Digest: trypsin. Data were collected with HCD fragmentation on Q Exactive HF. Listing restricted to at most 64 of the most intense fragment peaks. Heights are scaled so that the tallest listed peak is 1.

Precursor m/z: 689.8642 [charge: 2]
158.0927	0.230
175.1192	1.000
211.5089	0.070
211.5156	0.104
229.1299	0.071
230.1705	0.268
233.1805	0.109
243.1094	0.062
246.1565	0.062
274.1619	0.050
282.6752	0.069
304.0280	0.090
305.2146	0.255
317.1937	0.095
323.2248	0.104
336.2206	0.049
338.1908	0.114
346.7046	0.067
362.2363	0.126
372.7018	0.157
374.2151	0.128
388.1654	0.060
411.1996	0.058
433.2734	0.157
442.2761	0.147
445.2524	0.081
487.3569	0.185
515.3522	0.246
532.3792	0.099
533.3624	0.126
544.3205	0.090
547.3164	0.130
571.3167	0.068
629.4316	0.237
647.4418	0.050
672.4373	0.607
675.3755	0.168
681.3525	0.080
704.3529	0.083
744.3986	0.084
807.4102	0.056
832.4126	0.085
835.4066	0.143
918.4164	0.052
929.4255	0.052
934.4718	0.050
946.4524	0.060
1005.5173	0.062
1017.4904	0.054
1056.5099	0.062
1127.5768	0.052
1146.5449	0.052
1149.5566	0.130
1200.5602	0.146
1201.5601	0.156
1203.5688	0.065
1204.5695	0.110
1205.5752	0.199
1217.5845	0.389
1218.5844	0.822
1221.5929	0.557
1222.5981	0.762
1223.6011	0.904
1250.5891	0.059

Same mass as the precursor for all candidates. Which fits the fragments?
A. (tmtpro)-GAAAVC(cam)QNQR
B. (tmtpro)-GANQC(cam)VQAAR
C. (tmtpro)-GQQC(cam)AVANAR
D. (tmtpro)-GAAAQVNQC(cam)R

(tmtpro)-GANQC(cam)VQAAR, labeled B. Matched ions (b and y): 5 for A, 15 for B, 4 for C and 5 for D.

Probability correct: 0.99
Fragment matches: 175.12 [y1]; 305.21 [intact tag]; 158.09 [y1-NH3]; 675.38 [b4]; 433.27 [b2]; 835.41 [b5]; 547.32 [b3]; 362.24 [b1]; 317.19 [y3]; 544.32 [y5]; 832.41 [y7]; 704.35 [y6]; 445.25 [y4]; 681.35 [precursor-NH3++]; 229.13 [y2-NH3]; 246.16 [y2]; 388.17 [internal QC(cam)V]; 946.45 [y8]; 807.41 [a5]; 1017.49 [y9]; 929.43 [y8-NH3]; 934.47 [b6]